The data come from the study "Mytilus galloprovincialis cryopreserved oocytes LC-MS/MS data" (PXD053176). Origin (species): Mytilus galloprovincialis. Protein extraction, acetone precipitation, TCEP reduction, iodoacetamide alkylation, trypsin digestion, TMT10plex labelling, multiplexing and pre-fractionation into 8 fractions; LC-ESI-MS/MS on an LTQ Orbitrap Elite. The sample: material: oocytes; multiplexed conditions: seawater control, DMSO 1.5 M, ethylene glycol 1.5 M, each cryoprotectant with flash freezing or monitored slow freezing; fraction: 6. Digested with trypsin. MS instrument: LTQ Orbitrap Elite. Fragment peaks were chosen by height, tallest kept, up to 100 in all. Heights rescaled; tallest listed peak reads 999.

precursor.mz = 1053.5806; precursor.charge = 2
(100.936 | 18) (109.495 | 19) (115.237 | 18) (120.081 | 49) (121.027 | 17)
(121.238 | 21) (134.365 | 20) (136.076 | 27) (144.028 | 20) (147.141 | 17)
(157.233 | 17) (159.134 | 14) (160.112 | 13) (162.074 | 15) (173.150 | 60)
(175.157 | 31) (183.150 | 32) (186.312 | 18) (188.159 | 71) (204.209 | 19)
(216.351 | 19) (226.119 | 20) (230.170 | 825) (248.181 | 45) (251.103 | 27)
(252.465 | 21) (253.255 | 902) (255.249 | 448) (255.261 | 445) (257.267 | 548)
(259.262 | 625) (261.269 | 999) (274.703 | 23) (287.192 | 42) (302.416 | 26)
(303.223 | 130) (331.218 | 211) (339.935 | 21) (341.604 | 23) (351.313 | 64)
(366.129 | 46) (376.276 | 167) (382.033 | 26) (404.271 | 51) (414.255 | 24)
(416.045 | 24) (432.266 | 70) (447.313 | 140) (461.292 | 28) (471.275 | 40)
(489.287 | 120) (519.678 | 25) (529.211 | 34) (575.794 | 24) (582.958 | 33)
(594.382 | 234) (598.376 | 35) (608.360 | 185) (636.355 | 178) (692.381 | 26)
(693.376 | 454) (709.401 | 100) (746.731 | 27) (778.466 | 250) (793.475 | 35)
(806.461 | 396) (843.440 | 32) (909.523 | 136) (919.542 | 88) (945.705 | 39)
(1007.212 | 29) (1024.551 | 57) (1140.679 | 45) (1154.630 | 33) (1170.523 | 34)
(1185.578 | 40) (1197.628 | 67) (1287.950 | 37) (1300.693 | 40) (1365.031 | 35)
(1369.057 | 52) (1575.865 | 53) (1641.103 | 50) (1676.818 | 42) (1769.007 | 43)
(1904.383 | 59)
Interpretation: [TMT6plex]-TTGFGLIYDSLDFAK[TMT6plex]
Conf.: very strong, 99%
Other possibilities: -
Mods: a TMT 6/10/11-plex tag on the N-terminus and a TMT 6/10/11-plex tag on K15 | Chemical formula: C93[13C]8H154N18[15N]2O28 | Calculated mass: 2105.1451 Da | Explained intensity: 41% | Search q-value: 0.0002 | Source protein: Small ribosomal subunit protein eS24 (MGAL_10B046296, A0A8B6BL09) | Order not fixed by the main ion series: S10-D12
Interpreted peaks: y1 376.276, y2 447.313, y3 594.382, y6 909.523, y7 1024.551, y9 1300.693, b1 331.218, b2 432.266, b3 489.287, b4 636.355, b5 693.376, b6 806.461, b7 919.542, b9 1197.628, y4-NH3 692.381, b2-H2O 414.255, b3-H2O 471.275, a1 303.223, a2 404.271, a3 461.292, a4 608.360, a6 778.466, internal YDS 366.129, F immonium 120.081, Y immonium 136.076, whole tag 230.170